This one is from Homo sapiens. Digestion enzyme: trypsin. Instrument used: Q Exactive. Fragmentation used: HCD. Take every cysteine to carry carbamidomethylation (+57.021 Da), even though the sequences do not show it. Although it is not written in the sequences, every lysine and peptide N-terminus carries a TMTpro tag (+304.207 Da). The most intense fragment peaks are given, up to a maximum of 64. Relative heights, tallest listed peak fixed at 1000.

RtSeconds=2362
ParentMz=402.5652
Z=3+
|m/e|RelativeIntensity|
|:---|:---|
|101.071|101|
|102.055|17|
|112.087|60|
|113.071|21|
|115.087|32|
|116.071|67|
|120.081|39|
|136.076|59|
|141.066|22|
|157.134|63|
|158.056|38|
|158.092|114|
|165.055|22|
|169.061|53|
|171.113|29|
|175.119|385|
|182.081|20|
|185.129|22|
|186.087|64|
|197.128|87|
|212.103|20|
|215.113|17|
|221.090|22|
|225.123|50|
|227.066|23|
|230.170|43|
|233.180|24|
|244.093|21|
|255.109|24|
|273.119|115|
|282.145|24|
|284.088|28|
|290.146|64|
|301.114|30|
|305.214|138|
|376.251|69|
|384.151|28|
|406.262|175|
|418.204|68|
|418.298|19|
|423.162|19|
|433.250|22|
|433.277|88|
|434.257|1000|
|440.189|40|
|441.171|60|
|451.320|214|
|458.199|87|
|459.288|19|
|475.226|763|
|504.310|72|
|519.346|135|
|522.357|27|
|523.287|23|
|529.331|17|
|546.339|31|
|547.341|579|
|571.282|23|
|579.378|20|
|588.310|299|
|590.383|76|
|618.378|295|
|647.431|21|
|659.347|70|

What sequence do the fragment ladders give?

The precursor sits at m/z 402.5652 with charge 3+, so the neutral mass is 1204.674 Da.

From a start of water plus a proton (19.018), the y ions read from the C-terminal end:
y1 175.119: +156.101 = R
y2 290.146: +115.027 = D
y3 418.204: +128.058 = Q
y4 475.226: +57.022 = G
y5 588.310: +113.084 = L/I
y6 659.347: +71.037 = A
Difference between MH+ and the last y ion: 546.33 = possibly E + L/I, after taking off the terminal +304.21

b series read N-terminus first; origin at a proton (1.007):
b1 434.257: +433.250 = E with the terminal +304.21
b2 547.341: +113.084 = L/I
b3 618.378: +71.037 = A

Result: ELALGQDR, 1204.674 Da (calculated). The mass differences alone cannot distinguish L from I.

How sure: 0.99
Marked peaks:
* 175.119 = y1
* 290.146 = y2
* 418.204 = y3
* 475.226 = y4
* 588.310 = y5
* 659.347 = y6
* 434.257 = b1
* 547.341 = b2
* 618.378 = b3
* 158.092 = y1-17
* 273.119 = y2-17
* 458.199 = y4-17
* 571.282 = y5-17
* 529.331 = b2-18
* 406.262 = a1
* 519.346 = a2
* 590.383 = a3
* 157.134 = internal LA-28
* 171.113 = internal LG
* 185.129 = internal LA
* 186.087 = internal GQ
* 244.093 = internal QD
* 301.114 = internal GQD
* 101.071 = imm(Q)
* 102.055 = imm(E)
* 112.087 = imm(R-17)
* 305.214 = tag ion